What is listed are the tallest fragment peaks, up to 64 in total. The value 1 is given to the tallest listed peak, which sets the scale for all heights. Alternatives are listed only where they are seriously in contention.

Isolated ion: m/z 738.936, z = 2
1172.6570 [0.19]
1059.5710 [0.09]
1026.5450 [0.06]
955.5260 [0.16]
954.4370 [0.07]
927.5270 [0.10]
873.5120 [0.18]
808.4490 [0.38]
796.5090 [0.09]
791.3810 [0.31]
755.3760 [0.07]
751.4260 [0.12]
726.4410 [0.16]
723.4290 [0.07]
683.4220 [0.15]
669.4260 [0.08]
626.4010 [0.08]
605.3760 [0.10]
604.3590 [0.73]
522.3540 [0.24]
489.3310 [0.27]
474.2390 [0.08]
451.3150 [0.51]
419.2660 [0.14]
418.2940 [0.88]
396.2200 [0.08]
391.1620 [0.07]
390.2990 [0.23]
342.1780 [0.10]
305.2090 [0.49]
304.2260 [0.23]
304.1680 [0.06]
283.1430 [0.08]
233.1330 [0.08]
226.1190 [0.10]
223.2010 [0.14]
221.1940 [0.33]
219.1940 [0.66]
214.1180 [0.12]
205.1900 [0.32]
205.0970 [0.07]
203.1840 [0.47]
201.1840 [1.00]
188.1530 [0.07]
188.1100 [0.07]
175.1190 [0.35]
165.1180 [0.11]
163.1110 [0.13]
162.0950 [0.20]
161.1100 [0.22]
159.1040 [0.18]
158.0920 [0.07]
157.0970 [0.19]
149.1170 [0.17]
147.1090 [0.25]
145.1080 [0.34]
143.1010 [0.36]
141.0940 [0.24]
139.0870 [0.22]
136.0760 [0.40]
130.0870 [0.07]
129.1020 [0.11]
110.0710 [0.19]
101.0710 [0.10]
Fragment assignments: {"451.3150": "y1 +K(itraq8)", "522.3540": "y2 +A", "669.4260": "y3 +F", "726.4410": "y4 +G", "873.5120": "y5 +F", "1059.5710": "y7 +AD", "418.2940": "b1 +(itraq8)-I", "489.3310": "b2 +A", "604.3590": "b3 +D", "751.4260": "b4 +F", "808.4490": "b5 +G", "955.5260": "b6 +F", "1026.5450": "b7 +A", "390.2990": "a1", "723.4290": "a4", "391.1620": "internal ADFG", "305.2090": "tag ion"}
Proposed peptides:
#1 (itraq8)-IADFGFAK(itraq8), fairly high
Mods: an iTRAQ 8-plex tag on the N-terminus and an iTRAQ 8-plex tag on K8; Formula: C56[13C]14H109N15[15N]2O17; Share of listed intensity explained: 34%; Observed mass: 1475.857 Da; Order not shown by the fragments: none

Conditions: Biological source: Phaeodactylum tricornutum. Sample details: material: cells. The digestion used trypsin. MS instrument: LTQ Orbitrap Velos.